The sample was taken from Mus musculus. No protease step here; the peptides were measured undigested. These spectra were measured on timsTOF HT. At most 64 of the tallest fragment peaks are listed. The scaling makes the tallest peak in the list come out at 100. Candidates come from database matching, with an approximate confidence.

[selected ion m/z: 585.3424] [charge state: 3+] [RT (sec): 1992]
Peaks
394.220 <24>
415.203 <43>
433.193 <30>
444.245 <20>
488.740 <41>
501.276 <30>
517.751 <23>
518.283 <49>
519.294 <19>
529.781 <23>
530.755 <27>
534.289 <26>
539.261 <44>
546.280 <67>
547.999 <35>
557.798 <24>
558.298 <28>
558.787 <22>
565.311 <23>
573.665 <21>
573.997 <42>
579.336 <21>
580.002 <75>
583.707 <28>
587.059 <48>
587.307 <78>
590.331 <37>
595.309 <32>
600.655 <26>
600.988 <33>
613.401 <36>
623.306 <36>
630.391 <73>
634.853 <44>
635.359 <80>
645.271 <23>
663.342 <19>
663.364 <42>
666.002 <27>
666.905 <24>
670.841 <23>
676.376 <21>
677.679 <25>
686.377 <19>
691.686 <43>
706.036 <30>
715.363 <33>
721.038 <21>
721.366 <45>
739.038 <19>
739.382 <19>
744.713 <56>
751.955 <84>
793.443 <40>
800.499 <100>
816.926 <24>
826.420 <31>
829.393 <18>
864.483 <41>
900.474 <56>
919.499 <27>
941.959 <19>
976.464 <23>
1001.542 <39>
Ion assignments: y6 (630.39) | y8 (800.50) | y13++ (666.91) | y15++ (751.96) | b7 (663.36) | b8 (826.42) | a7 (635.36) | prec-H2O+++ (579.34)
First choice: NHGIAGLYKGLGATLLR (strong, 90%)
PTMs: none | Precursor error: +3.1 ppm | Share of listed intensity explained: 20% | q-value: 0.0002 | Protein match: Mitochondrial glutamate carrier 1 (Slc25a22, Q9D6M3) | Position in protein: 180-196 | Taxon: Mus musculus | Observed mass: 1753.005 Da